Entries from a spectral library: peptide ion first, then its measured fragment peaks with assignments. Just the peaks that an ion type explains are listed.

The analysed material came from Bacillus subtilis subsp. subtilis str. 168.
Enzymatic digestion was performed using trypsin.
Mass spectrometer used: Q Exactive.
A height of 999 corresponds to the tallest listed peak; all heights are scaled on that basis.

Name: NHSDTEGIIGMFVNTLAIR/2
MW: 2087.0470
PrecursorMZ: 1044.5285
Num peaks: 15
110.07 115 H immonium
175.12 220 y1
235.08 372 b2-NH3
252.11 999 b2
339.14 94 b3
454.17 99 b4
687.40 94 y6
741.28 153 b7
854.36 152 b8
933.54 156 y8
967.44 116 b9
1121.60 491 y10
1234.69 683 y11
1404.79 310 y13
1836.93 301 y17
Certainty: 99%